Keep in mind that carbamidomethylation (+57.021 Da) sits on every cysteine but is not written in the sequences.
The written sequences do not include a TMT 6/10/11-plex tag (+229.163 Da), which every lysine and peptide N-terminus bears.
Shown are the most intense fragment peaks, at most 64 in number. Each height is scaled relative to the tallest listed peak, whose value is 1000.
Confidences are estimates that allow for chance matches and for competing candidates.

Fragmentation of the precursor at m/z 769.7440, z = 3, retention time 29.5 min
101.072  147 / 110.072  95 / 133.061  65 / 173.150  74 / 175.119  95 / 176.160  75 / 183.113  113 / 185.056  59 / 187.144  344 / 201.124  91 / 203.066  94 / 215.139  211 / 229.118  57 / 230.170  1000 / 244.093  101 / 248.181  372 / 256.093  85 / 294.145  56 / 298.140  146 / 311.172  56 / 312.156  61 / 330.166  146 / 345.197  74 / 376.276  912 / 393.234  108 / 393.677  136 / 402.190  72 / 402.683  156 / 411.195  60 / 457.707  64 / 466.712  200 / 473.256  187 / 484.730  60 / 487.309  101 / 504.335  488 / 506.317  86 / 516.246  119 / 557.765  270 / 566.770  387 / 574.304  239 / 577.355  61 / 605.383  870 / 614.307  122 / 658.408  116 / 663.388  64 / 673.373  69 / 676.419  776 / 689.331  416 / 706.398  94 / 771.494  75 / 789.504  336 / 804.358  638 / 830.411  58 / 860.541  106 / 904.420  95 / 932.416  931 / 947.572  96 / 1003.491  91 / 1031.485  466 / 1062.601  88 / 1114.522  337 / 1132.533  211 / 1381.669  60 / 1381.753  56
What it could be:
1. DQTDDQVTIDSALATQK	0.99
Modified residues: only the fixed ones; Elemental formula: C91[13C]8H165N23[15N]2O37; Theoretical neutral mass: 2306.2007 Da; Bond coverage: 16 of 16; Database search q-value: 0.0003; Organism: Homo sapiens
Assignments:
immonium Q: 101.072
int. VT-H2O: 183.113
int. DS-H2O: 185.056
int. TI-CO: 187.144
int. VT: 201.124
int. DS: 203.066
int. TI: 215.139
int. ID: 229.118
tag ion: 230.170
int. DQ: 244.093
int. TID-H2O: 312.156
int. TID: 330.166
b1+: 345.197
y1+: 376.276
b2+: 473.256
y2-NH3+: 487.309
y2+: 504.335
b3+: 574.304
y3+: 605.383
y4-H2O+: 658.408
y4+: 676.419
b4+: 689.331
y5-H2O+: 771.494
y5+: 789.504
b5+: 804.358
y6+: 860.541
a6+: 904.420
b6+: 932.416
y7+: 947.572
a7+: 1003.491
b7+: 1031.485
y8+: 1062.601
b8-H2O+: 1114.522
b8+: 1132.533

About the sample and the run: The specimen is from Homo sapiens. The protease used was trypsin. The peptide ions were fragmented by HCD.